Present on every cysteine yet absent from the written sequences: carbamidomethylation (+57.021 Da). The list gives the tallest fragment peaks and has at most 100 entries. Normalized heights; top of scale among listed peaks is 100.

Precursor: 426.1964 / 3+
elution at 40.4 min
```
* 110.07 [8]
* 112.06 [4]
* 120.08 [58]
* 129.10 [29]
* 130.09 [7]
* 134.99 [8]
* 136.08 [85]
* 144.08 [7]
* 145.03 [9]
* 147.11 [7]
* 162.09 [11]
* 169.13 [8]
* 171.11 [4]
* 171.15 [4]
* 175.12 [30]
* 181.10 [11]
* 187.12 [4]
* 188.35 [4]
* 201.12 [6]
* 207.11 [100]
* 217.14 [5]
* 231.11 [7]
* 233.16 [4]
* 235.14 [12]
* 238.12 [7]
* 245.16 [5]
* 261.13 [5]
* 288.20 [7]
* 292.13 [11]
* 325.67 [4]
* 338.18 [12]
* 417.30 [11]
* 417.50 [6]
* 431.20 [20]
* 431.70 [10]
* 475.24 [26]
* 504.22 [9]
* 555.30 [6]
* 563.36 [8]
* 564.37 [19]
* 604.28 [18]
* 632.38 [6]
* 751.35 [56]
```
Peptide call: SFYQFQ[Deamidated]HYR
Certainty: confident
Modifications: deamidation on Q6 | Elemental formula: C61H77N15O16 | Explained intensity: 62% | Bond coverage: 5 of 8 | Neutral mass: 1275.567 Da
Interpreted peaks: 175.12 [y1], 338.18 [y2], 475.24 [y3], 238.12 [y3^2], 604.28 [y4], 751.35 [y5], 431.70 [y6-NH3^2], 207.11 [a2], 292.13 [int. YQ], 110.07 [imm. H], 120.08 [imm. F], 136.08 [imm. Y]

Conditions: The biological source of the sample is Homo sapiens. The proteins underwent trypsin digestion. Fragmentation used: HCD.